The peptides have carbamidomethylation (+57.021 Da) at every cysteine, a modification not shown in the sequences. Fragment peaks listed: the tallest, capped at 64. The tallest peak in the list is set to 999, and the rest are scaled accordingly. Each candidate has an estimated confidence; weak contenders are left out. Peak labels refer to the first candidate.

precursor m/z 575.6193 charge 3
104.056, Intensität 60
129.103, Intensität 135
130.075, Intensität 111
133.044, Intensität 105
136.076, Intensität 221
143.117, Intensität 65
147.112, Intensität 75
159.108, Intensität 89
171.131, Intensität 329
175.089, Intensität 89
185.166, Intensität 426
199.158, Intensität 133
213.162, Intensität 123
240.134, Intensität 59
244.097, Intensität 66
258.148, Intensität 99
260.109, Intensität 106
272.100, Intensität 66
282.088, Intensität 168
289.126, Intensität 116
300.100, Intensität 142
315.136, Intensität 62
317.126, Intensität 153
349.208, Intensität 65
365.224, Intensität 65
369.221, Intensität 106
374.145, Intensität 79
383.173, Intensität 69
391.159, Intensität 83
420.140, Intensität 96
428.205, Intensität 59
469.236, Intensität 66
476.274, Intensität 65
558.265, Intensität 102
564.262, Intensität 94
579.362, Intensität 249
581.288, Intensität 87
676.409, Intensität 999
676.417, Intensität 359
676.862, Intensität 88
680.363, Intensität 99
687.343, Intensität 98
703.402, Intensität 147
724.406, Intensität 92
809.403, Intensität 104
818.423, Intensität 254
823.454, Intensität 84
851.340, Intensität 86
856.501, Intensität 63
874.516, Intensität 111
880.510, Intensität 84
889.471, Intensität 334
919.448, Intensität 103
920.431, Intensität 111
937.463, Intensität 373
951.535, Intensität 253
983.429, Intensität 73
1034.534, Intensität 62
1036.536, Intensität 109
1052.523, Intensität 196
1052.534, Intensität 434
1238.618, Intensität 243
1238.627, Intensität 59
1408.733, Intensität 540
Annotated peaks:
- y3, 369.221
- y5, 579.362
- y6, 676.417
- y8, 874.516
- y9, 1034.534
- b2, 260.109
- b3, 420.140
- y8-H2O, 856.501
- imm(C(cam)), 133.044
First choice: MQCVATCPTPPLPPR (fairly high)
Mods: only the fixed ones | Chemical formula: C73H121N21O21S3 | Monoisotopic mass: 1723.8208 Da | Precursor mass error: +8.8 ppm | Cleavages seen: 7 of 14 | Species: Homo sapiens | Precursor neutral mass: 1723.836 Da

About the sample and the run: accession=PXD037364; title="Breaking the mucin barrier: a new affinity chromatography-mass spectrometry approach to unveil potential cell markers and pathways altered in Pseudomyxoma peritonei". The study's record names Homo sapiens and Trypanosoma cruzi cruzi. Cleavage enzyme: trypsin. Source instrument: TripleTOF 6600.